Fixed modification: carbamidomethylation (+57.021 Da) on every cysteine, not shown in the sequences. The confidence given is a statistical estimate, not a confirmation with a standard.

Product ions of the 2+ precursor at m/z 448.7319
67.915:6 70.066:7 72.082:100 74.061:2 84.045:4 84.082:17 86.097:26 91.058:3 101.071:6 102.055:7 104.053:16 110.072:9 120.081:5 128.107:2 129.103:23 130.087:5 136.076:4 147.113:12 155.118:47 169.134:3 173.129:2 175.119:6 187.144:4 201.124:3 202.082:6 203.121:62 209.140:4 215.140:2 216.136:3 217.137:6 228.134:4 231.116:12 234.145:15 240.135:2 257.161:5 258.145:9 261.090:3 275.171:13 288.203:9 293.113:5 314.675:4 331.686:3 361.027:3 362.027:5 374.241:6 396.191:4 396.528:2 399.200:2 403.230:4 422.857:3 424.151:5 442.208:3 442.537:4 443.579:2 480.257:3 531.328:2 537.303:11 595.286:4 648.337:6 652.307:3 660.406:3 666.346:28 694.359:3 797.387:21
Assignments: {"y1 +K": 147.113, "y2 +Q": 275.171, "y3 +V": 374.241, "y4 +Y": 537.303, "y5 +E": 666.346, "y6 +M": 797.387, "y6(2+)": 399.200, "b2 +VM": 231.116, "y1-H2O": 129.103, "y1-NH3": 130.087, "y2-H2O": 257.161, "y2-NH3": 258.145, "y5-H2O": 648.337, "a2": 203.121, "VQ internal": 228.134, "ME internal": 261.090, "EY internal": 293.113, "MEY internal": 424.151, "Imm-V": 72.082, "Imm-E-H2O": 84.045, "Imm-K-NH3": 84.082, "Imm-Q": 101.071, "Imm-E": 102.055, "Imm-M": 104.053, "Imm-Y": 136.076}
Peptide matches:
1. VMEYVQK 99%
Modifications: none | Formula: C40H65N9O12S | Theoretical neutral mass: 895.4473 Da | Explained intensity: 63% | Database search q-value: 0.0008 | Protein: Clathrin heavy chain (WBGene00272192, A0A2A6BAN3) | Protein positions: 1040-1046 | Taxon: Pristionchus pacificus | Stretches of unproven order: none

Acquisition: Species in the dataset: Caenorhabditis briggsae and Pristionchus pacificus. Sample details: material: whole animals (gravid adults); genotype: wild type; treatment: IgG control (rabbit IgG); time: adult; extract: immunoprecipitation. Digestion protease: trypsin. The peptide ions were fragmented by HCD; the mass spectrometer was Q Exactive Plus.